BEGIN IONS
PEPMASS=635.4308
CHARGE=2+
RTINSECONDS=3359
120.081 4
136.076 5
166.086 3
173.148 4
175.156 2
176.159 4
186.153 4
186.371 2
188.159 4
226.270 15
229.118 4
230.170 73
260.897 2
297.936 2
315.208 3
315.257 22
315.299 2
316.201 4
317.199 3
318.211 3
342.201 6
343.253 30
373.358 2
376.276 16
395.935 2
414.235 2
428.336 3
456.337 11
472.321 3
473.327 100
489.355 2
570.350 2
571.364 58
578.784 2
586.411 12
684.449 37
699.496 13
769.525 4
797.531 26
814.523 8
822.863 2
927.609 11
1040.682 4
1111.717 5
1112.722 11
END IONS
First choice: (tmt)-IIDLLPK(tmt)
Match probability: 98%
Chemical formula: C55[13C]8H110N10[15N]2O14; Calculated mass: 1268.8474 Da; Precursor error: -0.2 ppm; Precursor neutral mass: 1268.847 Da; Stretches of unproven order: none
Annotated peaks: internal ID = 229.12, intact tag = 230.17, a1 = 315.26, internal IDL = 342.20, b1 = 343.25, y1 = 376.28, b2 = 456.34, y2 = 473.33, b3 = 571.36, y3 = 586.41, b4 = 684.45, y4 = 699.50, b5 = 797.53, y5 = 814.52, y6 = 927.61

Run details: Organism of origin: Homo sapiens. Conditions of this sample: strain: SaOS-2; material: osteosarcoma cells; tmt mix: MST4 overexpression and empty vector control, three replicates each. Protease for the digest: trypsin. MS instrument: Orbitrap Fusion | fragmentation: HCD.